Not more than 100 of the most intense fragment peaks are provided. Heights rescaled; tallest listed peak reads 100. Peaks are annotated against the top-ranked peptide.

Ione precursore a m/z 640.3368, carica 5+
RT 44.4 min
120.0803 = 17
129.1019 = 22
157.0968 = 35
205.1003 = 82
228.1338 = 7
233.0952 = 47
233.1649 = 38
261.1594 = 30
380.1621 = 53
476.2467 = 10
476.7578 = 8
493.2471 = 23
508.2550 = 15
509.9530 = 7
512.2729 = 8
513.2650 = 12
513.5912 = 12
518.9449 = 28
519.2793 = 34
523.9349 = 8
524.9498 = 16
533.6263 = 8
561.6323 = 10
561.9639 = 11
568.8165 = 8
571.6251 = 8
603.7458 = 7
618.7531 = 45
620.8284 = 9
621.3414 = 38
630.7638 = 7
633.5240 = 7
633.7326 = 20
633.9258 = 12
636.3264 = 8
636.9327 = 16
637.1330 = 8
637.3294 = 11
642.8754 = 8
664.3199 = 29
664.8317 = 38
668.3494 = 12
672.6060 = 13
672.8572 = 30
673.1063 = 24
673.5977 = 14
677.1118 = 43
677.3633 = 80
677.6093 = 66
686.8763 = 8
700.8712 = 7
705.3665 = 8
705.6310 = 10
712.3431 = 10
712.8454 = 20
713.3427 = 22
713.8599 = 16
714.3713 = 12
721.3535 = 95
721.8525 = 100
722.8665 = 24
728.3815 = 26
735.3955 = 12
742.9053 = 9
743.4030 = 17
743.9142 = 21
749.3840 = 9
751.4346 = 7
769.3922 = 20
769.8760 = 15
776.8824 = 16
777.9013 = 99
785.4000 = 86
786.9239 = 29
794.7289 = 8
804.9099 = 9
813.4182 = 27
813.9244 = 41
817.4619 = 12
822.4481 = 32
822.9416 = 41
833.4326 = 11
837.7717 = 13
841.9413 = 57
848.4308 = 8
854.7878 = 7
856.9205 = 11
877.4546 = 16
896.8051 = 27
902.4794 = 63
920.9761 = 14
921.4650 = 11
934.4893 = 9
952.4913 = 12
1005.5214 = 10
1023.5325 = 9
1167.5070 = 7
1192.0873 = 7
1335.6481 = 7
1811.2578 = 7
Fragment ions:
imm F	120.0803
y(1)-H2O	129.1019
int(TMF)	380.1621
int(TMFL)	493.2471
b(4)	508.2550
b(14)(3+)	524.9498
y(15)(3+)	571.6251
y(10)(2+)	620.8284
b(5)	621.3414
precursor-NH3(5+)	636.9327
precursor-NH3(5+) iso1	637.1330
precursor-NH3(5+) iso2	637.3294
b(11)(2+)	642.8754
y(12)-H2O(2+)	712.3431
y(12)-NH3(2+)	712.8454
y(12)-NH3(2+) iso1	713.3427
y(12)(2+)	721.3535
y(12)(2+) iso1	721.8525
b(13)(2+)	743.4030
y(13)-NH3(2+)	769.3922
y(13)(2+)	777.9013
b(14)(2+)	786.9239
y(14)-NH3(2+)	804.9099
y(14)(2+)	813.4182
b(15)-NH3(2+)	813.9244
b(7)	817.4619
b(15)(2+)	822.4481
y(15)-NH3(2+)	848.4308
y(15)(2+)	856.9205
Leading candidate: KTMFLPVKPLESNSALNSQNEHTEVQKK
Probability correct: 90%
Chemical formula: C139H229N39O45S | Monoisotopic mass: 3196.6550 Da | Precursor error: -2.3 ppm | Matched intensity: 35% | Source protein: Pre-mRNA-splicing factor cwf28 (cwf28, O43031) | Position in protein: 247-274 | Organism: Schizosaccharomyces pombe | Residues whose order the peaks leave open: K1-F4, P6-V7, K8-E11, S12-N13, N17-S18, Q19-K28

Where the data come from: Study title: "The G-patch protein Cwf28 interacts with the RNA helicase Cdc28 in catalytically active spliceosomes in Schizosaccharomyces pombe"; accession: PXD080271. Derived from Schizosaccharomyces pombe. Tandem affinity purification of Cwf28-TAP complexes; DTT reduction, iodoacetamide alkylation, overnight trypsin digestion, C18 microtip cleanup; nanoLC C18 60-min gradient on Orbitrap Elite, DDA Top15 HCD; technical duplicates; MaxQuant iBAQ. Recorded for this sample: strain: h- cwf28-TAP::KanMX4; genotype: Cwf28 C-terminally TAP-tagged; material: tandem affinity purification eluate from cells; treatment: bait: Cwf28-TAP; medium: YE + 5S, 32 °C; extract: tandem affinity purification, tryptic digest. For digestion, trypsin was used. Acquisition details: instrument LTQ Orbitrap Elite, fragmentation HCD.